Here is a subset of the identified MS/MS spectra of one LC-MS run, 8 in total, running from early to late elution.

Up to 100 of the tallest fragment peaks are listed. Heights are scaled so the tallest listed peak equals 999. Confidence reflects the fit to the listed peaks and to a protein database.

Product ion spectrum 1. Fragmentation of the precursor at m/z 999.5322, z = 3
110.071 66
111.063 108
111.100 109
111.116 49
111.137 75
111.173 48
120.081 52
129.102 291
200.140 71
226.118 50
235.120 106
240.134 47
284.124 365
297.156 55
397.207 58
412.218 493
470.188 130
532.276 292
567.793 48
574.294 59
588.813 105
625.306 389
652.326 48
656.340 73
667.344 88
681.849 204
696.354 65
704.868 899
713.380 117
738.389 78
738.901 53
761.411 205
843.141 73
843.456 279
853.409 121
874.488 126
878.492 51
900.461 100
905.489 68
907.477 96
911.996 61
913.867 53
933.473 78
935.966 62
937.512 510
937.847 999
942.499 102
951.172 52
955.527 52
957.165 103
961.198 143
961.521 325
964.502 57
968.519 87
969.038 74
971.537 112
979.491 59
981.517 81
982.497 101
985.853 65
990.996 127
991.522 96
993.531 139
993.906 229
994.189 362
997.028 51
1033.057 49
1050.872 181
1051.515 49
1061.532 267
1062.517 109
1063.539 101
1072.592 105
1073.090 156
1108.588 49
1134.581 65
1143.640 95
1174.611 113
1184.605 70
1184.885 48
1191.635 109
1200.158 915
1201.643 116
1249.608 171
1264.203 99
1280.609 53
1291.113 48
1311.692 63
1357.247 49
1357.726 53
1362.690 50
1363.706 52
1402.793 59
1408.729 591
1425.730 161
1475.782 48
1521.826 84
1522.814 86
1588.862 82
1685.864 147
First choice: DAPGEKPSAPIADLILPHLGANTREANTK, probability 0.99
Calculated mass: 2995.5727 Da
Mass error: +0.7 ppm
Explained peaks:
933.47  y8
1061.53  y10
1174.61  y11
1311.69  y12
656.34  y12++
1408.73  y13
704.87  y13++
1521.83  y14
761.41  y14++
874.49  y16++
1072.59  y20++
1200.16  y23++
1264.20  y24++
1357.25  y26++
937.51  y27+++
284.12  b3
470.19  b5
853.41  b9
1063.54  b11
532.28  b11++
1134.58  b12
567.79  b12++
1249.61  b13
625.31  b13++
1362.69  b14
681.85  b14++
1475.78  b15
738.39  b15++
1588.86  b16
843.46  b17++
912.00  b18++
968.52  b19++
997.03  b20++
1425.73  b28++
129.10  y1-H2O
696.35  y13-NH3++
1191.64  y23-NH3++
993.53  prec-H2O+++
226.12  int. APG
235.12  int. PH
397.21  int. PIAD
412.22  int. PGEK
110.07  imm H
937.85  y27+++ 13C
1073.09  y20++ 13C

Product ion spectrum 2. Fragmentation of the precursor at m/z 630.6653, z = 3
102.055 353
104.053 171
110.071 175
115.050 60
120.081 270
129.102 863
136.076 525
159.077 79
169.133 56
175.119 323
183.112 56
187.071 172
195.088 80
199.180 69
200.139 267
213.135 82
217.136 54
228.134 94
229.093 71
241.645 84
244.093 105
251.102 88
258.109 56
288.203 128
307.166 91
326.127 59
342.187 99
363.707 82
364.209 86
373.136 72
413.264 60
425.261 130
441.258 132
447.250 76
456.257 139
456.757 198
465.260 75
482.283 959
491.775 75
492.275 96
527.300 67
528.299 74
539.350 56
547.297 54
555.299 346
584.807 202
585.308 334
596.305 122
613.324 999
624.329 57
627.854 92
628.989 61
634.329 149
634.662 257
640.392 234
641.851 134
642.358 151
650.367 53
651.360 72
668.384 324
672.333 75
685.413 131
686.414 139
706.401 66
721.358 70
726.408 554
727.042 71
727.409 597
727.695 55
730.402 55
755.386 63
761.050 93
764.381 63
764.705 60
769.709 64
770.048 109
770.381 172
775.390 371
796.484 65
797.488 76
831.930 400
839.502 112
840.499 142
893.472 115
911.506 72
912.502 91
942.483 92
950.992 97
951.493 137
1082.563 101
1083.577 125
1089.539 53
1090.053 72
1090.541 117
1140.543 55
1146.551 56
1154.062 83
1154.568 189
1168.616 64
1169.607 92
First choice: NLLGCFLFRGDDVHKR, probability 0.90
Calculated mass: 1888.9730 Da
Mass error: +0.6 ppm
Explained peaks:
175.12  y1
775.39  y13++
831.93  y14++
228.13  b2
613.32  y10-NH3++
200.14  a2
110.07  imm H
120.08  imm F
Likely co-fragmented peptide: RGQVNLKDAADIKNNFDYGGEILMGHLR, charge 5, m/z 629.73; its peaks: y2 288.20, b3 342.19, y3 425.26, b4 441.26, y4 482.28, b5 555.30, b6 668.38, y6 726.41, b8 911.51

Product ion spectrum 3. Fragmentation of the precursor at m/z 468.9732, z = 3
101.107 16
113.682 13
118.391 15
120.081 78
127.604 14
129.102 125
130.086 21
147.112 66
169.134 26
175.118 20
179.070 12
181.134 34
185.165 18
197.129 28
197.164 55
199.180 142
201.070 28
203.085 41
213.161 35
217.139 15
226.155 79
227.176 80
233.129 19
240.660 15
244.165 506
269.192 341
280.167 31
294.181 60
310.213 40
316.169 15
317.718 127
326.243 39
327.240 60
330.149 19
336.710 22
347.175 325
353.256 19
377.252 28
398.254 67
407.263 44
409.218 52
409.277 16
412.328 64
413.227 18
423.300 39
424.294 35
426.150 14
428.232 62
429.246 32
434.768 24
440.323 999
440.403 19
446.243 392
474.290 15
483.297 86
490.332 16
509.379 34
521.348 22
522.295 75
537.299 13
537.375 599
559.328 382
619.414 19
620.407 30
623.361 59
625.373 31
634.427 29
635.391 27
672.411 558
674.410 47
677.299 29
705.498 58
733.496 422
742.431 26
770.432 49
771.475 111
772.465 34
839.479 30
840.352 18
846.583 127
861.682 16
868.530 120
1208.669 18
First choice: KVVIPPVLIVCPK, probability 0.99
Calculated mass: 1403.8938 Da
Mass error: +2.8 ppm
Explained peaks:
147.11  y1
244.17  y2
347.18  y3
446.24  y4
559.33  y5
280.17  y5++
672.41  y6
336.71  y6++
771.48  y7
868.53  y8
434.77  y8++
483.30  y9++
327.24  b3
440.32  b4
537.38  b5
269.19  b5++
634.43  b6
317.72  b6++
733.50  b7
846.58  b8
129.10  y1-H2O
130.09  y1-NH3
226.16  y2-H2O
330.15  y3-NH3
428.23  y4-H2O
310.21  b3-NH3
423.30  b4-NH3
101.11  a1
412.33  a4
509.38  a5
705.50  a7
169.13  int. PV-CO
185.17  int. VI-CO
197.13  int. PV
199.18  int. LI-CO
201.07  int. CP
203.09  int. VC
213.16  int. VI
227.18  int. LI
294.18  int. PPV
316.17  int. IVC
326.24  int. VLI
407.26  int. VIPP
409.28  int. VVIP
619.41  int. PPVLIV
625.37  int. PVLIVC

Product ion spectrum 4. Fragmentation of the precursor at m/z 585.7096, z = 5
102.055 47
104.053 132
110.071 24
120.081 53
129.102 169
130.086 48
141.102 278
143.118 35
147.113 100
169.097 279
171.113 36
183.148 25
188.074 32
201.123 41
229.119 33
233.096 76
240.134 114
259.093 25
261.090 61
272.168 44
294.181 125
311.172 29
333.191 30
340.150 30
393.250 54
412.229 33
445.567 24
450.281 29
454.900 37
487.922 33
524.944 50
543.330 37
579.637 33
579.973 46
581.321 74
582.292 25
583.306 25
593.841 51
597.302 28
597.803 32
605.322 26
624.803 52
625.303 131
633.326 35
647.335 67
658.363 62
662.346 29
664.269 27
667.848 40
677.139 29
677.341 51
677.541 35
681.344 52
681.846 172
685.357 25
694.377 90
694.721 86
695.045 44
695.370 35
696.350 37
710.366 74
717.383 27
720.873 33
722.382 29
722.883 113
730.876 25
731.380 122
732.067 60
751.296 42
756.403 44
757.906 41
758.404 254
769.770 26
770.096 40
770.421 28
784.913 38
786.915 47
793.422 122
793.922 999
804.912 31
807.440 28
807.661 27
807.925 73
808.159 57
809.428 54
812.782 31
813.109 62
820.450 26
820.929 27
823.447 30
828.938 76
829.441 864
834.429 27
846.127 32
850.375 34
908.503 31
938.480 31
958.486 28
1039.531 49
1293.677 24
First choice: MEEVEIIGIKDTQKTAVTDIEMFRK, probability 0.99
Calculated mass: 2923.5035 Da
Mass error: +2.8 ppm
Explained peaks:
147.11  y1
450.28  y3
581.32  y4
710.37  y5
823.45  y6
412.23  y6++
938.48  y7
1039.53  y8
605.32  y10++
834.43  y14++
694.38  y18+++
732.07  y19+++
769.77  y20+++
812.78  y21+++
261.09  b2
807.93  b14++
129.10  y1-H2O
130.09  y1-NH3
647.34  y11-NH3++
233.10  a2
582.29  prec-NH3^5
102.06  imm E
104.05  imm M
120.08  imm F
813.11  y21+++ 13C
Likely co-fragmented peptide: RFSFSALVVSGDMEGR, charge 3, m/z 586.63; its peaks: y6 664.27, b6 696.35, b7 809.43, y8 850.38, b8 908.50

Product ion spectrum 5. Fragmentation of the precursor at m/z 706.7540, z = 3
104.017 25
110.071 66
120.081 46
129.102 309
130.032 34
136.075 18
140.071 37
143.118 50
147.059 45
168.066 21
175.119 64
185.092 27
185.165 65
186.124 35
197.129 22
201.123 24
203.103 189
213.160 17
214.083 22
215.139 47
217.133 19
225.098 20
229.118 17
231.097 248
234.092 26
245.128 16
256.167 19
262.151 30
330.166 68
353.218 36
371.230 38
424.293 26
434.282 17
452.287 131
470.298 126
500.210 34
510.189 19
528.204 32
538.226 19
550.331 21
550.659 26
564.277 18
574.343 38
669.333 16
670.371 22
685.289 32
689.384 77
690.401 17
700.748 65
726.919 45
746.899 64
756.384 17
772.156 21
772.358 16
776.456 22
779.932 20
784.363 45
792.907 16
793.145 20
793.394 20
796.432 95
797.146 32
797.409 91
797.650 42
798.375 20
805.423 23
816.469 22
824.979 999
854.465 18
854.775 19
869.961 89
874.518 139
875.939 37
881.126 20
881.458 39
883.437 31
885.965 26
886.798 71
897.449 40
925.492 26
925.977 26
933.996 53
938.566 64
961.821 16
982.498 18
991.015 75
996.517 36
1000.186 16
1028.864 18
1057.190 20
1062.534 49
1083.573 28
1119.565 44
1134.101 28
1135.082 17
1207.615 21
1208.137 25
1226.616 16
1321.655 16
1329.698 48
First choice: ELKVPVIVLAQLNRGPESR, probability 0.90
Calculated mass: 2117.2321 Da
Mass error: +3.8 ppm
Explained peaks:
175.12  y1
262.15  y2
670.37  y12++
726.92  y13++
776.46  y14++
824.98  y15++
874.52  y16++
938.57  y17++
371.23  b3
470.30  b4
245.13  y2-NH3
797.41  y7-H2O
798.38  y7-NH3
816.47  y15-NH3++
353.22  b3-H2O
452.29  b4-H2O
550.33  b5-NH3
215.14  a2
700.75  prec-H2O+++
424.29  int. KVPV

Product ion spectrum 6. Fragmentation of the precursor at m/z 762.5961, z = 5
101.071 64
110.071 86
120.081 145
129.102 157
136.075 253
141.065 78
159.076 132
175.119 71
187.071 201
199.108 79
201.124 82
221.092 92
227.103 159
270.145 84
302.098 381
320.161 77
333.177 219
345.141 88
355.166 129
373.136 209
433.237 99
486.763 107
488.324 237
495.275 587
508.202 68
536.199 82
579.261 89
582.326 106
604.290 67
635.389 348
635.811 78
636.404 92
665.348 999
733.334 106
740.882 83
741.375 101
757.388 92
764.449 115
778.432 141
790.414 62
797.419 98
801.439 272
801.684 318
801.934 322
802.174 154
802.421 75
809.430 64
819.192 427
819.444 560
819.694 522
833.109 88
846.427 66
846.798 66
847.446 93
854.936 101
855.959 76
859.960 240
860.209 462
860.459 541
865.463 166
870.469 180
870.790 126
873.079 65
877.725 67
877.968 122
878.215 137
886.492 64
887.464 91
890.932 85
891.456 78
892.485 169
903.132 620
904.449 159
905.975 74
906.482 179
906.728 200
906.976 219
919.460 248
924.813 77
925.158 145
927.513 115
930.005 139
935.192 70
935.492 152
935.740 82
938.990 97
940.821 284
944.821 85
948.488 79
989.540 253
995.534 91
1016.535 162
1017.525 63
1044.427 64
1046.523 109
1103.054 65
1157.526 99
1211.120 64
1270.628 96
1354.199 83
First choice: SSILSKPVDVHMGELDELSSSRPLEIPEQFSIIR, probability 0.90
Calculated mass: 3807.9717 Da
Mass error: -7.2 ppm
Explained peaks:
175.12  y1
488.32  y4
635.39  y5
892.49  y7
989.54  y8
495.28  y8++
886.49  y15++
930.01  y16++
927.51  b9
582.33  b11++
740.88  b14++
797.42  b15++
854.94  b16++
919.46  b17++
1354.20  b25++
903.13  b25+++
940.82  b26+++
486.76  y8-NH3++
877.97  y15-NH3++
270.15  b3-H2O
846.43  b16-NH3++
101.07  imm Q
110.07  imm H
120.08  imm F

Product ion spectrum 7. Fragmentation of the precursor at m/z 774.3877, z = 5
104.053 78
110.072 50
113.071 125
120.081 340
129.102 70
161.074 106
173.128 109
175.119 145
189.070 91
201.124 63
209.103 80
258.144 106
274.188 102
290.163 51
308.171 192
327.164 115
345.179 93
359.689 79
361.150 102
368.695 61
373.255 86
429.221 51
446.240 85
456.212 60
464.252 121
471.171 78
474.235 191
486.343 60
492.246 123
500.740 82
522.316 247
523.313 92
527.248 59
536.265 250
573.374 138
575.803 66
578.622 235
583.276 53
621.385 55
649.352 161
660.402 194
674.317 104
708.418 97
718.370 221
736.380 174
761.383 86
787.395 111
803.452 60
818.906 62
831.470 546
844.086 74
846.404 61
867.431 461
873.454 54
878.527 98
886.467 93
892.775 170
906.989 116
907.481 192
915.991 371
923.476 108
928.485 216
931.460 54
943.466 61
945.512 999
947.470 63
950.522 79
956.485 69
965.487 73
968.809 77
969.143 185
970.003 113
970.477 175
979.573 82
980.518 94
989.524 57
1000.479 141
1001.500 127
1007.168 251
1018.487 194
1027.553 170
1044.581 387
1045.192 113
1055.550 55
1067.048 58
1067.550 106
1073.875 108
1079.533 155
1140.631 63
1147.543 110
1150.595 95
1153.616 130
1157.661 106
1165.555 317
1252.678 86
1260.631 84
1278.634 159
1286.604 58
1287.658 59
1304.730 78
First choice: HAVPMLSIDDIFEQRDAPVPDEELAEFYHKLSR, probability 0.99
Calculated mass: 3866.8938 Da
Mass error: +2.2 ppm
Explained peaks:
175.12  y1
803.45  y6
950.52  y7
1150.60  y9
575.80  y9++
761.38  y12++
818.91  y13++
867.43  y14++
578.62  y14+++
965.49  y16++
892.78  y22+++
968.81  y24+++
1007.17  y25+++
1073.88  y27+++
209.10  b2
308.17  b3
536.27  b5
649.35  b6
736.38  b7
368.70  b7++
1079.53  b10
1018.49  b18++
956.49  y16-H2O++
290.16  b3-H2O
718.37  b7-H2O
359.69  b7-H2O++
1165.56  b21-NH3++
471.17  int. PDEE
104.05  imm M
110.07  imm H
120.08  imm F
969.14  y24+++ 13C
Likely co-fragmented peptide: SGISFPEGATAFLVNGNSSLVVR, charge 3, m/z 774.74; its peaks: b3 258.14, y2 274.19, b4 345.18, y3 373.26, y4 486.34, b5 492.25, y5 573.37, y6 660.40, y8 831.47, b9 846.40, y9 945.51, y10 1044.58, y11 1157.66, b13 1278.63, y12 1304.73

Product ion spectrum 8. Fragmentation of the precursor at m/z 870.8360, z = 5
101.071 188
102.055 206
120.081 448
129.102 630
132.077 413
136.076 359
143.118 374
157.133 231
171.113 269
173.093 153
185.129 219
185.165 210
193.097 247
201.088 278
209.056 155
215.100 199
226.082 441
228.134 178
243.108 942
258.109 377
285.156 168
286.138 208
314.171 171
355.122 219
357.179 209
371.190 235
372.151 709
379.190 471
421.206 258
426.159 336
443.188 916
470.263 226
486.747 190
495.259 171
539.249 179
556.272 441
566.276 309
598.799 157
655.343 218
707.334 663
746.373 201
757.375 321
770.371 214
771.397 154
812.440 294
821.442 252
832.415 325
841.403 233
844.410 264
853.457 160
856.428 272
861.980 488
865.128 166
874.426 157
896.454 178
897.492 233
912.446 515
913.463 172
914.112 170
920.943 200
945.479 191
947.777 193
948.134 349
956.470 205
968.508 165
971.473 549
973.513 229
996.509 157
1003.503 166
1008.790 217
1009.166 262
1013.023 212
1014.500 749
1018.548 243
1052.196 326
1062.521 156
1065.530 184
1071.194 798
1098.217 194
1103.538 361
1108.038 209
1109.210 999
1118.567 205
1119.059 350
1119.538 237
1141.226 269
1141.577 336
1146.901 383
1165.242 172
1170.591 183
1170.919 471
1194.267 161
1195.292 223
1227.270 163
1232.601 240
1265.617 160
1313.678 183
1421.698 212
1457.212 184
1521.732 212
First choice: NQEAIVDAALNGLEATDNFKLMQSLIKTMCDKHPDNSFK, probability 0.90
Calculated mass: 4349.1130 Da
Mass error: +7.0 ppm
Explained peaks:
495.26  y4
707.33  y6
844.41  y7
486.75  y8++
832.42  y14++
1118.57  y19++
914.11  y23+++
971.47  y25+++
1014.50  y26+++
1052.20  y27+++
1071.19  y28+++
1109.21  y29+++
1146.90  y30+++
1170.59  y31+++
1194.27  y32+++
1232.60  y33+++
1265.62  y34+++
243.11  b2
372.15  b3
443.19  b4
556.27  b5
655.34  b6
770.37  b7
841.40  b8
912.45  b9
129.10  y1-H2O
226.08  b2-NH3
355.12  b3-NH3
426.16  b4-NH3
539.25  b5-NH3
1421.70  b14-NH3
143.12  int. GL-CO
157.13  int. AI-CO
171.11  int. GL
173.09  int. AT
185.13  int. AI
201.09  int. EA
228.13  int. LN
258.11  int. QE
285.16  int. LNG
286.14  int. VDA
314.17  int. EAI
357.18  int. VDAA
101.07  imm Q
102.06  imm E
120.08  imm F
1119.06  y19++ 13C
1170.92  y31+++ 13C

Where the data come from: Biological source: Akkermansia muciniphila ATCC BAA-835. Sample details: strain: MucT (ATCC BAA-835); material: cells; medium: basal medium; treatment: vehicle control; time: 12 h. Enzymatic digestion was performed using trypsin. Spectra from Orbitrap Exploris 480, fragmentation method HCD.